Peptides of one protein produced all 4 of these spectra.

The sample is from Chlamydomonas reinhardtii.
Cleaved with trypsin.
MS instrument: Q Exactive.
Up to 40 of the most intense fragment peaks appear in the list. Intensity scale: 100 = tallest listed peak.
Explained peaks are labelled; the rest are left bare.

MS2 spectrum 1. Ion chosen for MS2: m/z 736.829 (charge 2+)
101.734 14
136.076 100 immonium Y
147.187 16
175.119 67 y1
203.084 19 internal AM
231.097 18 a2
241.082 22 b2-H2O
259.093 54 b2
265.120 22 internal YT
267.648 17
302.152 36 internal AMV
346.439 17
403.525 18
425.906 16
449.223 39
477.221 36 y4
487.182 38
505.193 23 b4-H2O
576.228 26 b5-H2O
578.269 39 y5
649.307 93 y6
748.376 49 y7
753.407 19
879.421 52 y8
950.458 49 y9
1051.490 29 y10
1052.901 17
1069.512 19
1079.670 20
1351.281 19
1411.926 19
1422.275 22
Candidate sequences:
1. EEYTAMVATGNMR (confidence 0.99)

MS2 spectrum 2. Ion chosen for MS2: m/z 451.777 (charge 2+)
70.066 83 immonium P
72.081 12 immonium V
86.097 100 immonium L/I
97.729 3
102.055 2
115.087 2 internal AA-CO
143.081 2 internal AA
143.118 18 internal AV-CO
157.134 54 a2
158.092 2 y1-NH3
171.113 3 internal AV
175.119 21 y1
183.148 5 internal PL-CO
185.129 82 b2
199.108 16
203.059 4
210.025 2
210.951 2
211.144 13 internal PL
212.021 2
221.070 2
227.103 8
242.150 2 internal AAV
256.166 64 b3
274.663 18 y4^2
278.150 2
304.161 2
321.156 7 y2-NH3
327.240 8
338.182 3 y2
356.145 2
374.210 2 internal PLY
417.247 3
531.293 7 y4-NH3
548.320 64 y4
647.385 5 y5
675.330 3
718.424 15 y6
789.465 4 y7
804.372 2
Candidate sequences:
1. LAAVPLYR (confidence 0.99)

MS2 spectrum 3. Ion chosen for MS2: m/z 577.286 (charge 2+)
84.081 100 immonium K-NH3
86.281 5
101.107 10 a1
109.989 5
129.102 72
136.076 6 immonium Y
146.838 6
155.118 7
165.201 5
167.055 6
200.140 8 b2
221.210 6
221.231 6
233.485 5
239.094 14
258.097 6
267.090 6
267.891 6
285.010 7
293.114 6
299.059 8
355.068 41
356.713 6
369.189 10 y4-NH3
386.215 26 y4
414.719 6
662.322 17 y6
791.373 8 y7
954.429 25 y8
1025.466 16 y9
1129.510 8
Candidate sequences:
1. KAYEFEPGGR (confidence 0.99)

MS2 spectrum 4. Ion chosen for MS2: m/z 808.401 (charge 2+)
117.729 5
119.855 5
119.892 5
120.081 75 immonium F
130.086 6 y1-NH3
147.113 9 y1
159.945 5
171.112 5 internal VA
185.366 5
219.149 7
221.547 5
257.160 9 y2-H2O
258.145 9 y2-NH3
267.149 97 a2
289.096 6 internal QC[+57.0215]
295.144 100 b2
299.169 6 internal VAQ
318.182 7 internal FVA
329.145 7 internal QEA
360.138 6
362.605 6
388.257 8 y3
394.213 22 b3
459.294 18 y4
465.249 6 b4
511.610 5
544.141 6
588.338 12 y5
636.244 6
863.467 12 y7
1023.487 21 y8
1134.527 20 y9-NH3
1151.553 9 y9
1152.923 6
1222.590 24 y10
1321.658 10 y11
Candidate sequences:
1. FFVAQC[+57.0215]FQEALQK (confidence 0.99)

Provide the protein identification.
S5 DRBM domain-containing protein (CHLRE_09g407100v5, A0A2K3DFB5).

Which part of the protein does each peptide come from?
KAYEFEPGGR (103-112), EEYTAMVATGNMR (213-225), LAAVPLYR (253-260), FFVAQCFQEALQK (318-330).

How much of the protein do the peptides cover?
The coverage comes to 44 of 368 residues, or 12%.